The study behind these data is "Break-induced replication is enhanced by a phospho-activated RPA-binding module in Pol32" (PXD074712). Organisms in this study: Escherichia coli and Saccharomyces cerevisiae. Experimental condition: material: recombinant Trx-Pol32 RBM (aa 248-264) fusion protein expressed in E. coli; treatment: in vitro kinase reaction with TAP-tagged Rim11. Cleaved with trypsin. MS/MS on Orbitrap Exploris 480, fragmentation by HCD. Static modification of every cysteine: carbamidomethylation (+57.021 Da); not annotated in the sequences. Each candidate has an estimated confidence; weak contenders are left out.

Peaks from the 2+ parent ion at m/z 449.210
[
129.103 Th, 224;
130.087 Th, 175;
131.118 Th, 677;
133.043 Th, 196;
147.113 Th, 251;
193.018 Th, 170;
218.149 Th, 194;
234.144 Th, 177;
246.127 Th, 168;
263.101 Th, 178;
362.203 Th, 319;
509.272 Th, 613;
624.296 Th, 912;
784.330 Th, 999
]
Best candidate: ICDFGSAK
Reliability: weak
Other possibilities: LCDFGSAK (weak)
These differ only by I and L, which have the same mass.
Measured neutral mass: 896.405 Da
Annotation (first sequence): 147.11: y1; 218.15: y2; 362.20: y4; 509.27: y5; 624.30: y6; 784.33: y7; 129.10: y1-H2O; 130.09: y1-NH3; 246.13: a2; 263.10: internal DF; 133.04: imm C(cam)